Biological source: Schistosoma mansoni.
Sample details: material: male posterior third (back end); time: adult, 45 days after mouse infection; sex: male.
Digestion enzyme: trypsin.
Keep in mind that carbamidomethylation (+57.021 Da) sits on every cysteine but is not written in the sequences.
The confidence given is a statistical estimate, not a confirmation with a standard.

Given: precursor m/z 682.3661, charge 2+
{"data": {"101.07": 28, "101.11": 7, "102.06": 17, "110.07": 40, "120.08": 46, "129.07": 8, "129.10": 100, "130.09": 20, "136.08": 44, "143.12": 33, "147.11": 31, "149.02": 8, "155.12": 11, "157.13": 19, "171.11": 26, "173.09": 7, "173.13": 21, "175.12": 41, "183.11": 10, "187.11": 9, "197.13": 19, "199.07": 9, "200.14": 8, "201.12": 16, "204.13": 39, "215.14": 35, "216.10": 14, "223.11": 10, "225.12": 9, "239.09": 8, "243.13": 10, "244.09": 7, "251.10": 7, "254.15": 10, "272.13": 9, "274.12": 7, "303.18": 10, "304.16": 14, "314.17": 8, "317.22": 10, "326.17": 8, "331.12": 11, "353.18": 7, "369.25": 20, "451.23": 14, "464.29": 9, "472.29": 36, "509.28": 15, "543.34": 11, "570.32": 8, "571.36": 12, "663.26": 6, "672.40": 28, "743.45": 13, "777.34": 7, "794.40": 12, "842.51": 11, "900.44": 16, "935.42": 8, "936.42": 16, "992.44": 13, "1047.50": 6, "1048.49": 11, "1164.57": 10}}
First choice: KAAEAVSQDFIGK
Probability: 0.99
Mods: none; Elemental formula: C60H98N16O20; Calculated monoisotopic mass: 1362.7143 Da; Error: +2.4 ppm; Bonds covered: 6 of 12; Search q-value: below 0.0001; Precursor neutral mass: 1362.718 Da; Residues the ladder does not order: K1-A2, A3-V6, S7-D9
Assignments: 101.07 is immonium Q, 101.11 is a1, 102.06 is immonium E, 120.08 is immonium F, 129.10 is y1-H2O, 130.09 is y1-NH3, 147.11 is y1, 183.11 is b2-NH3, 187.11 is y2-NH3, 200.14 is b2, 204.13 is y2, 254.15 is b3-NH3, 272.13 is AAE internal, 317.22 is y3, 331.12 is SQD internal, 464.29 is y4, 570.32 is b6, 794.40 is y7, 900.44 is b9, 1047.50 is b10, 1164.57 is y11